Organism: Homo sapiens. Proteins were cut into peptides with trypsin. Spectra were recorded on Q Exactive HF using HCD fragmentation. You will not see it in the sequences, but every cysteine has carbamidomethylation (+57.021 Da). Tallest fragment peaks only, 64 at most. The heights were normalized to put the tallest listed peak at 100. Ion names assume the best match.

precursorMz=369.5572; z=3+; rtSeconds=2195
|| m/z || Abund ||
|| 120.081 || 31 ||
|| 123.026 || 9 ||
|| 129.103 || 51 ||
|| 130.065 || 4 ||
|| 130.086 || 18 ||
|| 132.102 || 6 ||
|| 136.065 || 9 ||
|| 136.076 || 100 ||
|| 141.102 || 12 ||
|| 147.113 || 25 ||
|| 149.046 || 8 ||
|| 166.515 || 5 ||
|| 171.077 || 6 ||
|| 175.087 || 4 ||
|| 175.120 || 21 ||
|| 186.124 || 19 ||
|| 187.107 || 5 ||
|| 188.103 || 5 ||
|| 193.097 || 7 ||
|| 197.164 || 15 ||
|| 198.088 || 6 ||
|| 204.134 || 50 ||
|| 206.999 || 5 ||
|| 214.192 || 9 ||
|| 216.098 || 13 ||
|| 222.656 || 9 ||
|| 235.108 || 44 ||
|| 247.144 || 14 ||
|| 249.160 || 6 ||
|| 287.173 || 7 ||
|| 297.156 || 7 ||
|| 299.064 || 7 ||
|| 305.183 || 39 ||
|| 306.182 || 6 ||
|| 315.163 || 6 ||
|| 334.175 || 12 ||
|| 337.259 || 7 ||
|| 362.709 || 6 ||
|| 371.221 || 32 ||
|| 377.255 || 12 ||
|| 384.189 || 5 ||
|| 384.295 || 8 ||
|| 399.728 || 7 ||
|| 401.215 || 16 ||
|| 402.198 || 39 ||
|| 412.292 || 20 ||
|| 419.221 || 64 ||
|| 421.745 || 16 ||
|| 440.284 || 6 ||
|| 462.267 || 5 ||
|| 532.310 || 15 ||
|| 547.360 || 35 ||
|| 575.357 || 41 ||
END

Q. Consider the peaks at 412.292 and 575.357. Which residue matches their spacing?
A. They sit 163.065 apart, and that matches tyrosine (Y) (residue mass 163.063).

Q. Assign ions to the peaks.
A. {"y1 +K": 147.113, "y2 +G": 204.134, "y3 +T": 305.183, "y4 +N": 419.221, "y5 +I": 532.310, "b4": 412.292, "b5 +Y": 575.357, "y1-H2O": 129.103, "y1-NH3": 130.086, "y2-H2O": 186.124, "y2-NH3": 187.107, "y3-H2O": 287.173, "y4-H2O": 401.215, "y4-NH3": 402.198, "b3-H2O": 337.259, "a2": 214.192, "a4": 384.295, "a5": 547.360, "int(NT-CO)": 188.103, "int(NT-H2O)": 198.088, "int(NT)": 216.098, "int(LGY)": 334.175, "imm Y": 136.076}

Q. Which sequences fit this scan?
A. KILGYINTGK [0.99]